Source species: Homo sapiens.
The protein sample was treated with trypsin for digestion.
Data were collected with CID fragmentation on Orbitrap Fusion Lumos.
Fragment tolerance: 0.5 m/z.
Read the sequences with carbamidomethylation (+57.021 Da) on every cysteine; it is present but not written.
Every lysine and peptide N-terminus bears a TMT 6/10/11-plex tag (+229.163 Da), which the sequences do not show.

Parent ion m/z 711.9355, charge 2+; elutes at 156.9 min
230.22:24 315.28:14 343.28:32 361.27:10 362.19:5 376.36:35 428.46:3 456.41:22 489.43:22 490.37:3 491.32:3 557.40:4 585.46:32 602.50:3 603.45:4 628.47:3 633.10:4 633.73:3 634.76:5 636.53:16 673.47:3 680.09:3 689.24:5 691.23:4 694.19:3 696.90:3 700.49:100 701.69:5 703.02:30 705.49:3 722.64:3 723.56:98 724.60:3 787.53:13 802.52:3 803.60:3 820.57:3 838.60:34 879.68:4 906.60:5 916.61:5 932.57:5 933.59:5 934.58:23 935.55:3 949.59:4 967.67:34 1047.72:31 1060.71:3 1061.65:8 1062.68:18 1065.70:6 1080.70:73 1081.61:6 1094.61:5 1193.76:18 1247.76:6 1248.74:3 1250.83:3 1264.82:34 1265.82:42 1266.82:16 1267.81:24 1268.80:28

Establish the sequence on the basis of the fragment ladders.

The precursor's neutral mass is 1421.856 Da, given m/z 711.9355 and charge 2+.

Series: y; read from: C-terminus; start: water plus a proton (19.018):
y1 376.36: +357.34 = K(+229.16)
y2 489.43: +113.07 = L/I
y3 636.53: +147.10 = F
y4 723.56: +87.03 = S
y5 838.60: +115.04 = D
y6 967.67: +129.07 = E
y7 1080.70: +113.03 = L/I
Last y ion to whole peptide (MH+): 342.16 = L/I with the terminal +229.16

b series (read from the N-terminus; start 1.007, a proton):
b1 343.28: +342.27 = L/I with the terminal +229.16
b2 456.41: +113.13 = L/I
b3 585.46: +129.05 = E
b4 700.49: +115.03 = D
b5 787.53: +87.04 = S
b6 934.58: +147.05 = F
b7 1047.72: +113.14 = L/I
Subtract the last b ion from the whole peptide (MH+, less water): 357.13 = K(+229.16)

The matched peptide is ILEDSFLK, calculated mass 1421.854 Da. The masses do not tell L from I, so that choice is not read from the ladders.

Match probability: 99%
Assignments: 315.28 a1, 343.28 b1, 376.36 y1, 428.46 a2, 456.41 b2, 489.43 y2, 490.37 y2 iso1, 557.40 a3, 585.46 b3, 636.53 y3, 700.49 b4, 703.02 p-H2O 2+, 705.49 y4-H2O, 723.56 y4, 724.60 y4 iso1, 787.53 b5, 820.57 y5-H2O, 838.60 y5, 906.60 a6, 916.61 b6-H2O, 934.58 b6, 935.55 b6 iso1, 949.59 y6-H2O, 967.67 y6, 1047.72 b7, 1062.68 y7-H2O, 1080.70 y7, 1081.61 y7 iso1